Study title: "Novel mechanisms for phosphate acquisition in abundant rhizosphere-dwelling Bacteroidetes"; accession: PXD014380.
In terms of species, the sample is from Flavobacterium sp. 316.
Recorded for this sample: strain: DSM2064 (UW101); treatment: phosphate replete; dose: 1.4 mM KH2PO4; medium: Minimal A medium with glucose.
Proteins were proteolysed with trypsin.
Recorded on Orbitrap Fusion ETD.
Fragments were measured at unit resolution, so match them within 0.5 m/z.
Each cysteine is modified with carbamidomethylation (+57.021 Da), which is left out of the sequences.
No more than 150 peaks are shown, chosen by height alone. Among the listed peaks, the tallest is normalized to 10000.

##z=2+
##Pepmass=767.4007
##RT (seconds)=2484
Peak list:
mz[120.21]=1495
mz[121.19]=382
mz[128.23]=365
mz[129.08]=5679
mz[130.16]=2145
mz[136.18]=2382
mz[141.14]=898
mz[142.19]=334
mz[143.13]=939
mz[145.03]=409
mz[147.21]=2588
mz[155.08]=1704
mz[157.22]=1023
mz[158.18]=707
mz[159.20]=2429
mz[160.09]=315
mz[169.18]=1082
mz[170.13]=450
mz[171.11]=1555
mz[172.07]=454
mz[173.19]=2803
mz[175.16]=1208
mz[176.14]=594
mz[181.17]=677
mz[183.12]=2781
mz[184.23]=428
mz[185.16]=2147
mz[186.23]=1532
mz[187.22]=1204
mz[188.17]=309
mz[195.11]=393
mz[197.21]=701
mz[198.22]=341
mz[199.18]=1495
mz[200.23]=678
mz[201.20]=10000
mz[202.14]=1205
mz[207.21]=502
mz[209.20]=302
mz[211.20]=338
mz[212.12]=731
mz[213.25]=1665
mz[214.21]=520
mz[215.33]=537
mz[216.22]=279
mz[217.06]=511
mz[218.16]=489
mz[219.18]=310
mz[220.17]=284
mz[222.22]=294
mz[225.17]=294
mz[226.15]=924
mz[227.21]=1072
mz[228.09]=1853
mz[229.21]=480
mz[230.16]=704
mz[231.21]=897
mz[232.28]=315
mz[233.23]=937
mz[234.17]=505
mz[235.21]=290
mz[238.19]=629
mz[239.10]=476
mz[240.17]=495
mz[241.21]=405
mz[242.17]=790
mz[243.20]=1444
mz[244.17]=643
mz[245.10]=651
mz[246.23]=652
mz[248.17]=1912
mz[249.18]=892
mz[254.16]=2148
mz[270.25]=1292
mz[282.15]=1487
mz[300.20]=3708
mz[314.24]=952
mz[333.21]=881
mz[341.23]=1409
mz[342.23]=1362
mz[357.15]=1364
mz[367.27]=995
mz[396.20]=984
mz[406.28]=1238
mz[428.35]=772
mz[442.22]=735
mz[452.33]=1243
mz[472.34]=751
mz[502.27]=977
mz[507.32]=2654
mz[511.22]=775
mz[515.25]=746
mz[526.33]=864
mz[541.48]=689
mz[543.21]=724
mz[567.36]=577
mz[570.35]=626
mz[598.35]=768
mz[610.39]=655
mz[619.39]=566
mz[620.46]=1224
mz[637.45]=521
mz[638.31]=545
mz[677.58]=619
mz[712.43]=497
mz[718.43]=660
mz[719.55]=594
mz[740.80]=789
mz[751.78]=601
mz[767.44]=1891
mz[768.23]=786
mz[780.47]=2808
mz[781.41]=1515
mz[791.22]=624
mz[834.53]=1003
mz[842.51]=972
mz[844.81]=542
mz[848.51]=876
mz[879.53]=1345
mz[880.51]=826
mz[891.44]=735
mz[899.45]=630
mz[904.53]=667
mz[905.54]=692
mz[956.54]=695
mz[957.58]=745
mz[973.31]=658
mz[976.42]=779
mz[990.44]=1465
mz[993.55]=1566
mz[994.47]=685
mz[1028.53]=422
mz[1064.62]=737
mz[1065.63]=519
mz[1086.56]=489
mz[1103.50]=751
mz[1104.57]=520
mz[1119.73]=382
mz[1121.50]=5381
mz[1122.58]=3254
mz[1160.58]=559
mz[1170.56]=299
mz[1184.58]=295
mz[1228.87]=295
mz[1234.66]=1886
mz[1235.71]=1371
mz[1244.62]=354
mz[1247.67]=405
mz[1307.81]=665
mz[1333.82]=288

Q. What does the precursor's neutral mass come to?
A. Evaluating 2 × (m/z − 1.00728) gives 1532.787 Da.

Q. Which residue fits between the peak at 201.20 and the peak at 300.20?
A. Between the peaks lies a gap of 99.00, matching valine (V), for which the residue mass is 99.07.

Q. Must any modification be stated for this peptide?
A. No reportable modification.

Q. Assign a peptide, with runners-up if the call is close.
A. EAVLGANVCLTASTK [confident]

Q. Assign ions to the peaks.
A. 129.08: y1-H2O, 147.21: y1, 173.19: a2, 183.12: b2-H2O, 201.20: b2, 230.16: y2-H2O, 231.21: y2-NH3, 248.17: y2, 282.15: b3-H2O, 300.20: b3, 406.28: y4, 442.22: a5, 452.33: b5-H2O, 507.32: y5, 541.48: b6, 620.46: y6, 637.45: b7-H2O, 638.31: b7-NH3, 780.47: y7, 781.41: y7 iso1, 879.53: y8, 880.51: y8 iso1, 993.55: y9, 994.47: y9 iso1, 1064.62: y10, 1065.63: y10 iso1, 1121.50: y11, 1122.58: y11 iso1, 1234.66: y12, 1235.71: y12 iso1, 1333.82: y13

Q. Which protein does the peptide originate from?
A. 2,3,4,5-tetrahydropyridine-2,6-dicarboxylate N-succinyltransferase (EJB19_13015, A0AA94JMH2, Flavobacterium columnare), residues 189 to 203 (shared; other genes: 5).

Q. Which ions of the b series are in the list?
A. b2, b3 and b6.

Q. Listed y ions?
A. y1, y2, y4, y5, y6, y7, y8, y9, y10, y11, y12 and y13.